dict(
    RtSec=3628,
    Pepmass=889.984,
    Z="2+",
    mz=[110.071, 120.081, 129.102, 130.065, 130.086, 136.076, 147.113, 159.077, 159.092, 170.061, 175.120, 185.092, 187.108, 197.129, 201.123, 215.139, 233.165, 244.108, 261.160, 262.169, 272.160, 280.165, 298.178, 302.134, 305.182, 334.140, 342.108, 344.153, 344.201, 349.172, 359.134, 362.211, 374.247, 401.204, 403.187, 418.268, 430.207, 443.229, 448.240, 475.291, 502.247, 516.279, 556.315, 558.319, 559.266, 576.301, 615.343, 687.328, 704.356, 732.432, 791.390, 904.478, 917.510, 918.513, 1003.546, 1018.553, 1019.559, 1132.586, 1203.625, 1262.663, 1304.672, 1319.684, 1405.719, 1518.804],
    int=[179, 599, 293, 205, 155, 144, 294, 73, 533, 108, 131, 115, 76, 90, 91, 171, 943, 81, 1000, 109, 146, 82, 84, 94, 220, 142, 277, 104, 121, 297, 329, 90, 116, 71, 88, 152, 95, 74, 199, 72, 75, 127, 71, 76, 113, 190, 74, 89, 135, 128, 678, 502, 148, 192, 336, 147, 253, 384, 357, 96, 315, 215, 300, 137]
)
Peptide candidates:
1. IFLTTAEVISQQVSDK	almost certain
Molecular formula: C79H131N19O27 | Matched intensity: 61% | Bonds covered: 13 of 15 | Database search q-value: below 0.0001 | Protein match: Malic enzyme (ME1, G1T013) | Protein positions: 477-492 | Precursor neutral mass: 1777.953 Da | Residues whose order the peaks leave open: I1-F2, S14-D15
Explained peaks:
mz,ion
120.081,immonium F
129.102,y1-H2O
130.086,y1-NH3
147.113,y1
187.108,int VS
197.129,int LT-H2O
201.123,int IS
215.139,int LT
233.165,a2
261.160,b2
302.134,int TAE
349.172,y3
362.211,int FLT
374.247,b3
401.204,int TAEV
443.229,int SQQV
448.240,y4
475.291,b4
576.301,y5
687.328,y6-NH3
704.356,y6
791.390,y7
904.478,y8
1003.546,y9
1132.586,y10
1203.625,y11
1304.672,y12
1405.719,y13
1518.804,y14
Another precursor seems to contribute: WGDVGGWTGQGGSILGTK (2+), giving b2 244.108, y3 305.182, b3 359.134, y4 418.268, y10 917.510, y11 1018.553

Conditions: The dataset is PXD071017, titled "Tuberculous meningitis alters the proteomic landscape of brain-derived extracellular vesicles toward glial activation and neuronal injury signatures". Sample species: Oryctolagus cuniculus. Experimental condition: material: brain-derived extracellular vesicles. Proteolytic enzyme: trypsin. Instrument used: Orbitrap Exploris 240.